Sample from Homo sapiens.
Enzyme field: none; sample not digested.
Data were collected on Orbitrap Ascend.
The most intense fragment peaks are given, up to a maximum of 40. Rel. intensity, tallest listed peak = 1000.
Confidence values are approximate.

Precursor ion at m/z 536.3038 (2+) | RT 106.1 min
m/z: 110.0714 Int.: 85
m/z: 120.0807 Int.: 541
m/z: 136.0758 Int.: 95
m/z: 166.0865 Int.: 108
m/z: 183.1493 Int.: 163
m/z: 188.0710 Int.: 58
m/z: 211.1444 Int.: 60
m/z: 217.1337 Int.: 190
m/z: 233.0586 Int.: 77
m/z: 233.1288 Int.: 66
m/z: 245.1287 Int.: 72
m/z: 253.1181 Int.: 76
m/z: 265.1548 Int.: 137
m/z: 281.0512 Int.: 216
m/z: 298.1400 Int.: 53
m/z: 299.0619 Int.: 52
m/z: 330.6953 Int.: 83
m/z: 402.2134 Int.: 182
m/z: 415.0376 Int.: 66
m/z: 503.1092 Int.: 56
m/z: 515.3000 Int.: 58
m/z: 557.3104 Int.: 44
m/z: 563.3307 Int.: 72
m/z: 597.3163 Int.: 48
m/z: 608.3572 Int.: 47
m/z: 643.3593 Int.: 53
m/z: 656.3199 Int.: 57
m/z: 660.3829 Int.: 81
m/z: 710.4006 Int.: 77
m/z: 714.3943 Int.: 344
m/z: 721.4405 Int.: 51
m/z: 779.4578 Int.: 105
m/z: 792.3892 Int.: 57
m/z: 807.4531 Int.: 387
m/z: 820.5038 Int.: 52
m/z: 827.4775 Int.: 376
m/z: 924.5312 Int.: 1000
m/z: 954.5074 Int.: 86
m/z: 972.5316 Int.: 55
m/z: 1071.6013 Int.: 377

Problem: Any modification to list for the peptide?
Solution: The answer is no.

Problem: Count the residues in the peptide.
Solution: A total of 9 residues.

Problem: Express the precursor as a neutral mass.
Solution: 1070.593 Da; that is (m/z − 1.00728) times 2.

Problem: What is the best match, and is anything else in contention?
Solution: FPLAQIHFV 99%

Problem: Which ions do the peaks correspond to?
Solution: 110.0714 = immonium H; 120.0807 = immonium F; 183.1493 = PL-CO internal; 211.1444 = PL internal; 217.1337 = a2; 245.1287 = b2; 265.1548 = y2; 402.2134 = y3; 515.3000 = y4; 557.3104 = b5; 643.3593 = y5; 660.3829 = PLAQIH internal; 714.3943 = y6; 779.4578 = a7; 807.4531 = b7; 827.4775 = y7; 924.5312 = y8; 1071.6013 = prec

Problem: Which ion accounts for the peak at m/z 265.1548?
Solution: The peak at m/z 265.1548 comes from y2, that is, the last 2 residues (FV), charge 1+.

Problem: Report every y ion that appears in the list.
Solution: y2, y3, y4, y5, y6, y7 and y8.